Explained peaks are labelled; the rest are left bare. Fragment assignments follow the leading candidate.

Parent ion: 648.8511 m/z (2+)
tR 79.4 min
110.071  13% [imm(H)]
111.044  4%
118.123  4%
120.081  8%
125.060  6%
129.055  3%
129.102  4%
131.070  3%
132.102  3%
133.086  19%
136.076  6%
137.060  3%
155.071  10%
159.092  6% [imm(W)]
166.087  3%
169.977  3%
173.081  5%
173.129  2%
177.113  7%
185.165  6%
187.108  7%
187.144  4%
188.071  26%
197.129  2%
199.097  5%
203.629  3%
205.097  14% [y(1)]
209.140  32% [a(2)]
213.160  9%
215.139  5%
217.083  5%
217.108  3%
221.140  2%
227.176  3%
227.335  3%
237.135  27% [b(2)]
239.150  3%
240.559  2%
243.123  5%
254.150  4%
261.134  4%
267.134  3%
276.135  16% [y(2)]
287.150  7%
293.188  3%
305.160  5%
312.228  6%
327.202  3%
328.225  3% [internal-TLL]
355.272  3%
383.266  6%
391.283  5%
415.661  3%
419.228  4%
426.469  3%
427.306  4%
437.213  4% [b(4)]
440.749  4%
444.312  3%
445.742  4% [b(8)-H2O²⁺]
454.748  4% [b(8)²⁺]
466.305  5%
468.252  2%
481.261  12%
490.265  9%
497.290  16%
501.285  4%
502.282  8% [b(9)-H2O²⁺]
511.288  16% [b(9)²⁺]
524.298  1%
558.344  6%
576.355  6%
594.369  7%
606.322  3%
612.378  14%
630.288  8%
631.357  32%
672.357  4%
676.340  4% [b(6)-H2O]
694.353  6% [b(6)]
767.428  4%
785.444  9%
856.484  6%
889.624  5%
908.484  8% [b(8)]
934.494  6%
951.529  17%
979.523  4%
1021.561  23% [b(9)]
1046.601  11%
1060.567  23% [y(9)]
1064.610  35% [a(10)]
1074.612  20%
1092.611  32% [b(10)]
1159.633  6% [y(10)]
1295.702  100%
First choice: HVAEKETLLAW (confidence 99%)
Chemical formula: C60H93N15O17
Calculated mass: 1295.6874 Da
Mass error: +0.2 ppm
Cleavages seen: 7 of 10
Measured neutral mass: 1295.688 Da
Stretches of unproven order: A3-E4, K5-E6, T7-L8

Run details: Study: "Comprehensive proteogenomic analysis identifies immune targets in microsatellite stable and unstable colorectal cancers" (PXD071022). The origin of the sample is Homo sapiens. Sample details: material: primary tumor tissue (large intestine); clinical group: colorectal adenocarcinoma; extract: HLA class I peptides (W6/32 immunoprecipitation). The peptides went into the measurement without being digested by a protease. Spectra from Orbitrap Ascend.